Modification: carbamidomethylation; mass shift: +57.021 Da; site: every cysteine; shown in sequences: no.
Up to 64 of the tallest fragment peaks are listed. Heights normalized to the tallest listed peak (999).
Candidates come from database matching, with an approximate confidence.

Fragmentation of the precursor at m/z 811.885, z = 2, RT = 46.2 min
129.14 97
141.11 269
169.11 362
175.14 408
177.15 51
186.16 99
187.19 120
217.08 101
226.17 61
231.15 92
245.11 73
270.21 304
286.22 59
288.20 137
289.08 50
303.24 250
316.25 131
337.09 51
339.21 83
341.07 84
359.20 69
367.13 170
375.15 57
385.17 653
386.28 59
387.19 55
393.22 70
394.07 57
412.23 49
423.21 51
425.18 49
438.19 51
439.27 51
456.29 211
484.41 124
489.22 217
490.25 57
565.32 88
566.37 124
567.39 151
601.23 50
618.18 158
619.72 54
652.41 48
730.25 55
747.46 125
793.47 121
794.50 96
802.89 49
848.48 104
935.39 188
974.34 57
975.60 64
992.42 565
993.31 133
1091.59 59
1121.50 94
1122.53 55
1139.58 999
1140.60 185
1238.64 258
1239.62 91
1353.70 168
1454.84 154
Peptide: PATDVFGSTEEGEKR
Confidence in the match: secure
Molecular formula: C68H107N19O27
Theoretical neutral mass: 1621.7584 Da
Intensity explained: 70%
Bonds covered: 11 of 14
From protein: 26S proteasome non-ATPase regulatory subunit 12 (PSMD12, O00232)
Residues: 336-350
Organism: Homo sapiens
Neutral mass: 1621.755 Da
Annotated peaks: y(1) = 175.14, y(2) = 303.24, y(4) = 489.22, y(6) = 747.46, y(7) = 848.48, y(8) = 935.39, y(9) = 992.42, y(10) = 1139.58, y(11) = 1238.64, y(12) = 1353.70, y(13) = 1454.84, b(2) = 169.11, b(3) = 270.21, b(4) = 385.17, b(5) = 484.41, y(2)-NH3 = 286.22, y(5)-NH3 = 601.23, y(9)-H2O = 974.34, y(9)-NH3 = 975.60, y(10)-H2O = 1121.50, b(4)-H2O = 367.13, a(2) = 141.11, a(5) = 456.29, p-H2O^2 = 802.89, b(4) M+1 = 386.28, y(4) M+1 = 490.25, y(9) M+1 = 993.31, y(10) M+1 = 1140.60, y(11) M+1 = 1239.62

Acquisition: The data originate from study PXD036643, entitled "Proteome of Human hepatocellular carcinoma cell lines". The specimen is from Homo sapiens. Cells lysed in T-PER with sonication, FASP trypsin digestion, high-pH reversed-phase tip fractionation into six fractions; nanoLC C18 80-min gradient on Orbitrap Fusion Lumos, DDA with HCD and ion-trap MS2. Experimental condition: run type: fraction series; strain: HCCLM3; material: cultured cells; health: hepatocellular carcinoma; medium: DMEM with 10% fetal bovine serum; extract: whole-cell lysate tryptic peptides, high-pH reversed-phase fractionated; fraction: 2. Peptides were generated by digestion with trypsin. Fragmentation used: HCD. Low-resolution MS/MS; allow 0.5 m/z on fragment masses.